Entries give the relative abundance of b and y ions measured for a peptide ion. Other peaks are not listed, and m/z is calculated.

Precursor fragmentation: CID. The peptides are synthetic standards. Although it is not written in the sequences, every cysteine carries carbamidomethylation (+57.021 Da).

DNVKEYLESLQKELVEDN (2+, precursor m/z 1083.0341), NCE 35
329.146 1 b3
377.130 2 y3
457.241 2 b4
476.199 4 y4
586.283 8 b5
589.283 3 y5
718.325 3 y6
749.346 8 b6
788.896 6 b13++
845.438 18 b14++
846.420 15 y7
862.430 11 b7
894.973 33 b15++
918.965 2 y15++
959.494 27 b16++
968.499 3 y16++
974.479 10 y8
991.473 19 b8
1017.007 100 b17++
1025.521 18 y17++
1174.595 18 y10
1191.589 8 b10
1303.638 10 y11
1319.648 13 b11
1416.722 5 y12
1447.743 8 b12
1576.785 7 b13
1579.785 5 y13
1689.869 10 b14
1708.828 3 y14
1788.938 6 b15

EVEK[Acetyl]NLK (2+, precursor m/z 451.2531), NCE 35
147.113 27 y1
229.118 13 b2
260.197 18 y2
272.676 2 y4++
337.198 59 y5++
358.161 11 b3
374.240 100 y3
378.200 3 b6++
386.732 5 y6++
528.266 2 b4
544.345 63 y4
642.309 4 b5
673.388 68 y5
755.393 14 b6
772.456 11 y6

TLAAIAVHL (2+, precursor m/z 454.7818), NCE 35
132.102 4 y1
215.139 38 b2
269.161 8 y2
286.176 15 b3
312.197 2 y6++
347.716 3 y7++
357.213 14 b4
368.229 11 y3
389.235 52 b8++
404.258 3 y8++
439.266 27 y4
470.297 9 b5
541.334 6 b6
552.350 23 y5
623.388 22 y6
640.403 5 b7
694.425 100 y7
777.462 24 b8

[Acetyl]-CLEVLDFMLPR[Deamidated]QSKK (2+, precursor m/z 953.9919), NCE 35
316.133 4 b2
445.175 23 b3
490.298 17 y4
544.244 70 b4
568.318 11 y9++
625.832 3 y10++
657.328 37 b5
709.346 6 b11++
731.908 15 y12++
744.436 100 y6
772.355 33 b6
773.376 22 b12++
857.520 36 y7
880.939 11 b14++
919.423 50 b7
988.561 28 y8
1050.464 28 b8
1135.629 25 y9
1163.547 12 b9
1250.656 23 y10
1363.740 9 y11
1462.809 6 y12

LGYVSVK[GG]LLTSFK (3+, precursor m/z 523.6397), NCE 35
171.113 6 b2
294.181 3 y2
298.176 3 y5++
334.176 12 b3
354.718 3 y6++
381.213 15 y3
431.245 7 b7++
433.245 12 b4
475.787 43 y7++
482.261 57 y4
487.787 10 b8++
544.329 4 b9++
568.837 27 y9++
594.853 2 b10++
595.345 42 y5
618.372 29 y10++
619.345 17 b6
699.903 100 y11++
708.429 32 y6
711.903 4 b12++
728.414 56 y12++
861.483 6 b7
950.567 3 y7
974.567 7 b8

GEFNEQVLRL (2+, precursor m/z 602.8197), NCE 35
187.071 2 b2
288.203 49 y2
334.140 3 b3
401.287 35 y3
448.183 3 b4
500.355 22 y4
509.788 42 y8++
537.272 100 b9++
574.309 5 y9++
577.225 10 b5
628.414 19 y5
705.284 5 b6
757.457 10 y6
804.352 13 b7
871.500 12 y7
917.436 29 b8
1018.568 6 y8
1073.537 2 b9

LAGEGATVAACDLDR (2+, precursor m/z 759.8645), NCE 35
290.146 3 y2
371.193 4 b4
403.230 5 y3
428.214 1 b5
499.251 6 b6
518.257 9 y4
600.299 4 b7
639.293 4 y12++
667.804 24 y13++
678.288 27 y5
699.367 22 b8
703.322 3 y14++
749.325 37 y6
770.404 3 b9
820.362 100 y7
841.441 6 b10
919.430 34 y8
1001.472 2 b11
1020.478 41 y9
1091.515 8 y10
1116.499 3 b12
1148.536 21 y11
1229.583 2 b13
1334.600 3 y13
1344.610 5 b14

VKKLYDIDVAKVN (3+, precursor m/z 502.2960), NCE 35
228.171 7 b2
232.129 2 y2
265.668 2 y5++
360.224 13 y3
374.224 41 b6++
379.724 7 y7++
431.261 100 y4
437.237 1 y8++
469.350 23 b4
488.279 93 b8++
530.330 46 y5
537.813 23 b9++
573.332 10 b10++
575.311 2 y10++
632.413 15 b5
637.379 28 b11++
639.359 54 y11++
645.357 87 y6
686.914 34 b12++
703.406 20 y12++
747.440 27 b6
758.441 17 y7
860.524 7 b7
975.551 5 b8

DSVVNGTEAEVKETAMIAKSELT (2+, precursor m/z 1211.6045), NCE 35
401.203 4 b4
449.224 2 y4
515.246 3 b5
572.267 3 b6
577.319 21 y5
597.308 1 y11++
648.356 44 y6
661.355 1 y12++
673.315 3 b7
679.825 2 b13++
710.889 3 y13++
730.349 4 b14++
761.440 15 y7
765.868 4 b15++
775.411 4 y14++
802.358 6 b8
810.929 3 y15++
831.388 7 b16++
873.395 12 b9
875.451 6 y16++
887.930 4 b17++
892.481 13 y8
923.449 5 b18++
925.974 4 y17++
954.485 16 y18++
963.518 11 y9
987.496 5 b19++
1002.437 20 b10
1011.507 29 y19++
1031.012 41 b20++
1061.041 15 y20++
1064.566 19 y10
1095.533 60 b21++
1101.506 25 b11
1110.575 10 y21++
1152.075 74 b22++
1154.091 100 y22++
1193.608 40 y11
1229.601 3 b12
1321.703 31 y12
1358.643 16 b13
1420.772 27 y13
1459.691 16 b14
1530.728 14 b15
1549.814 10 y14
1620.851 21 y15
1661.769 18 b16
1749.894 6 y16
1774.853 27 b17
1845.890 22 b18
1850.942 4 y17
1907.963 6 y18
1973.985 3 b19

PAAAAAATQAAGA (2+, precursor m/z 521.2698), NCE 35
218.114 7 y3
240.134 15 b3
289.151 19 y4
311.171 15 b4
382.208 26 b5
417.209 33 y5
453.246 100 b6
589.294 78 y7
625.330 33 b8
660.331 22 y8
731.368 7 y9
753.389 26 b9
802.405 7 y10
824.426 33 b10
895.463 74 b11
952.485 4 b12

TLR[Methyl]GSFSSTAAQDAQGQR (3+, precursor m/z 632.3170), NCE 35
244.632 1 y4++
303.178 10 y2
337.664 1 y6++
338.692 1 b6++
360.199 75 y3
385.256 4 b3
401.694 18 y7++
425.725 3 b8++
437.212 22 y8++
442.277 3 b4
472.731 14 y9++
476.248 11 b9++
488.258 39 y4
511.767 29 b10++
523.255 10 y10++
529.309 29 b5
547.285 43 b11++
559.295 43 y5
566.771 9 y11++
610.287 32 y12++
611.315 96 b12++
668.828 81 b13++
674.322 62 y6
676.378 8 b6
683.821 5 y13++
704.347 53 b14++
727.337 2 y14++
755.848 3 y15++
763.410 6 b7
768.376 100 b15++
796.887 19 b16++
802.380 59 y7
840.906 3 y16++
850.442 14 b8
860.916 83 b17++
873.417 35 y8
897.448 3 y17++
944.454 7 y9
951.489 10 b9
1022.527 16 b10
1045.502 3 y10
1093.564 10 b11